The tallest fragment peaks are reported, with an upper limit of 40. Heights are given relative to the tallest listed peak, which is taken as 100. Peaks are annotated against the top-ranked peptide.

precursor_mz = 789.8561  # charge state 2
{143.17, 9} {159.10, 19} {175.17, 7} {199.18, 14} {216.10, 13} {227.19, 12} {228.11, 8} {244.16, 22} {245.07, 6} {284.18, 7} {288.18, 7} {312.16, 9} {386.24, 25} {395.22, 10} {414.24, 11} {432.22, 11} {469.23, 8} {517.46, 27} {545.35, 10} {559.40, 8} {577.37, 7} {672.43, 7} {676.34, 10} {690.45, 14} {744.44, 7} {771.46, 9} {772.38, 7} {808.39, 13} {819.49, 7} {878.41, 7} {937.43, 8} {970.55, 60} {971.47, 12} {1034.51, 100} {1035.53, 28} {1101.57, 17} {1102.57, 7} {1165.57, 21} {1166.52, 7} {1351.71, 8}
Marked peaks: y(1) = 175.17, y(7) = 808.39, y(8) = 937.43, y(8)++ = 469.23, y(9) = 1034.51, y(10) = 1165.57, y(11) = 1351.71, y(11)++ = 676.34, b(4) = 414.24, b(5) = 545.35, b(7) = 771.46, a(2) = 143.17, a(4) = 386.24, immonium W = 159.10, y(9) 13C = 1035.53, y(10) 13C = 1166.52
Proposed sequence: GIGWMPEGSVEM(+15.99)NR
Estimated confidence: fairly high, 90%
Modifications: oxidation on M12 | Molecular formula: C66H103N19O22S2 | Monoisotopic mass: 1577.6966 Da | Matched intensity: 49% | Backbone bonds with an ion: 6 of 13 | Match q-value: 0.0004 | Protein: Nebulin (NEB, P20929) | Organism: Homo sapiens | Precursor neutral mass: 1577.698 Da

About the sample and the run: The sample analysed here came from Homo sapiens. Conditions of this sample: material: skeletal muscle biopsy; clinical group: healthy (no neuromuscular disorder); extract: whole tissue protein lysate, tryptic digest. Digestion enzyme: trypsin. MS instrument: Orbitrap Fusion Lumos | fragmentation: HCD. Low-resolution MS/MS; allow 0.5 m/z on fragment masses.